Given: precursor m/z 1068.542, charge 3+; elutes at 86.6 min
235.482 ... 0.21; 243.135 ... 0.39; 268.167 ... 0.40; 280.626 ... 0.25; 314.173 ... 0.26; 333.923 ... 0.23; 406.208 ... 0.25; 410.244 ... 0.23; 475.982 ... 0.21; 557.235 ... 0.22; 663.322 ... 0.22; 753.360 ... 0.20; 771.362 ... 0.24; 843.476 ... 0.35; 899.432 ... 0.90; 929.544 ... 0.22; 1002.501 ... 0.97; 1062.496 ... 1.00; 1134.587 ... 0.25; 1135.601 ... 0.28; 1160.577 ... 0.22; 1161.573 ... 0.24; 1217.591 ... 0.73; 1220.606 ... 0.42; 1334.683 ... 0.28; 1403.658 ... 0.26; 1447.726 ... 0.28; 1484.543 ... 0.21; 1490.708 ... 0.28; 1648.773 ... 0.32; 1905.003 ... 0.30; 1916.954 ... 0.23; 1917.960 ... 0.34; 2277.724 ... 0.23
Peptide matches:
* [Formyl]-HLYDTLQYPIGLIASSWGGTPIEAWSSGR - low, 40%
Ions assigned: y(4) 406.208 | y(6) 663.322 | y(9) 1002.501 | y(11) 1160.577 | y(12) 1217.591 | y(13) 1403.658 | y(14) 1490.708 | y(16) 1648.773 | b(4) 557.235 | b(6) 771.362 | b(7) 899.432 | b(8) 1062.496 | b(6)-H2O 753.360 | int(IE) 243.135 | int(PIG) 268.167 | int(IEA) 314.173 | y(11) isotope 1161.573

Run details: Sample: Homo sapiens. The sample: strain: MDA-MB-231; material: conditioned medium (secretome); health: breast cancer; time: 48 h conditioning. Protein cleavage by trypsin. Acquisition instrument: Q Exactive HF.